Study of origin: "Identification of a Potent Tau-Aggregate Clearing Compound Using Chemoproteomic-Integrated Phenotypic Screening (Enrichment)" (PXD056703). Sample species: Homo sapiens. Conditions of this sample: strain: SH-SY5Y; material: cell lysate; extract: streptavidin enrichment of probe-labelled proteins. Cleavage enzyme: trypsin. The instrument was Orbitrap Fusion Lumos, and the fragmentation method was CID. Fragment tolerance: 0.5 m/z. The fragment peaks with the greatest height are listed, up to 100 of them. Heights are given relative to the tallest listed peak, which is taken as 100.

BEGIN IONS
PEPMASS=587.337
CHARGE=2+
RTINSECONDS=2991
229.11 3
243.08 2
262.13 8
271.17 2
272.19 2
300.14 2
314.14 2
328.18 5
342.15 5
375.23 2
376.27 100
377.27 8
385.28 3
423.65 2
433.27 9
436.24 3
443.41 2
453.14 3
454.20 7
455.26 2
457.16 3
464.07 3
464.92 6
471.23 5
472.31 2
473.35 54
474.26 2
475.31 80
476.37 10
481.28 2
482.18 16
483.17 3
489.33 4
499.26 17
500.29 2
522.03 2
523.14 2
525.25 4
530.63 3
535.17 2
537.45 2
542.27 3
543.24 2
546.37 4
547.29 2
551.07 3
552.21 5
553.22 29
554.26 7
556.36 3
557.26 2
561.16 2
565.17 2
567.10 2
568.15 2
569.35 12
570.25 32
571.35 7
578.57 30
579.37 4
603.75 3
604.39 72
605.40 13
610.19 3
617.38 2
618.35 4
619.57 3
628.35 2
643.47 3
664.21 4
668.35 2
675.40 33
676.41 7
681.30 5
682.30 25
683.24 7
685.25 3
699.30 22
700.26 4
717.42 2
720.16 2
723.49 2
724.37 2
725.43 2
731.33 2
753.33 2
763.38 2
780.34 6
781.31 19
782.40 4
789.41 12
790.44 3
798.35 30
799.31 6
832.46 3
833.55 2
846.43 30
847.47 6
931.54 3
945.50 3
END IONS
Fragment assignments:
b2	229.11
b3	328.18
y1	376.27
y1 13C	377.27
b4	385.28
a5	471.23
y7 2+	473.35
y2	475.31
y2 13C	476.37
b5-NH3	482.18
b5-NH3 13C	483.17
b5	499.26
b5 13C	500.29
a6	542.27
b6-H2O	552.21
b6-NH3	553.22
b6-NH3 13C	554.26
b6	570.25
b6 13C	571.35
prec-H2O 2+	578.57
y3	604.39
y3 13C	605.40
y4	675.40
y4 13C	676.41
b7-H2O	681.30
b7-NH3	682.30
b7-NH3 13C	683.24
b7	699.30
b7 13C	700.26
b8-H2O	780.34
b8-NH3	781.31
b8-NH3 13C	782.40
y5	789.41
y5 13C	790.44
b8	798.35
b8 13C	799.31
y6	846.43
y6 13C	847.47
y7	945.50
Leading candidate: LDVGNAEVK(+229.16) [99%]
Chemical formula: C48[13C]4H89N12[15N]O17; Monoisotopic mass: 1172.6604 Da; Bond coverage: 7 of 8; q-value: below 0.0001; Organism: Homo sapiens; Neutral mass: 1172.659 Da; Order not fixed by the main ion series: L1-D2